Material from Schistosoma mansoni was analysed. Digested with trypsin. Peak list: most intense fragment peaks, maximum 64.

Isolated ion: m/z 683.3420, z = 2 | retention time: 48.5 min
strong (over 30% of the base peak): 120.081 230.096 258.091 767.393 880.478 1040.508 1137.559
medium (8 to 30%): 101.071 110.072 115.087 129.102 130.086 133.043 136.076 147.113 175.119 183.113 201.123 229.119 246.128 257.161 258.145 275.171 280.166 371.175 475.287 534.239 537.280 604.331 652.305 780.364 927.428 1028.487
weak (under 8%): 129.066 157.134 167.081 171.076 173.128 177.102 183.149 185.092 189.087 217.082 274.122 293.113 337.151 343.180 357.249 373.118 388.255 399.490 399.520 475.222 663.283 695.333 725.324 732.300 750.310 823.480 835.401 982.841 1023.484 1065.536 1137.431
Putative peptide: LDPC[Carbamidomethyl]IYESLQK [99%]
Modified residues: carbamidomethylation on C4
Molecular formula: C60H96N14O20S
Precursor mass error: +3.5 ppm
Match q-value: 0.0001
From protein: RuvB-like helicase (G4VIM8)
Protein positions: 172-182
Protein's organism: Schistosoma mansoni
Neutral mass: 1364.669 Da
Peak identities: 101.071: imm Q; 129.102: y1-H2O; 130.086: y1-NH3; 133.043: imm C(cam); 136.076: imm Y; 147.113: y1; 189.087: ES-CO internal; 201.123: a2; 217.082: ES internal; 229.119: b2; 230.096: PC[Carbamidomethyl]-CO internal; 246.128: C[Carbamidomethyl]I-CO internal; 257.161: y2-H2O; 258.091: PC[Carbamidomethyl] internal; 258.145: y2-NH3; 274.122: C[Carbamidomethyl]I internal; 275.171: y2; 293.113: YE internal; 371.175: PC[Carbamidomethyl]I internal; 373.118: DPC[Carbamidomethyl] internal; 388.255: y3; 475.287: y4; 534.239: PC[Carbamidomethyl]IY internal; 604.331: y5; 663.283: PC[Carbamidomethyl]IYE internal; 750.310: PC[Carbamidomethyl]IYES internal; 767.393: y6; 880.478: y7; 1023.484: y8-NH3; 1040.508: y8; 1137.559: y9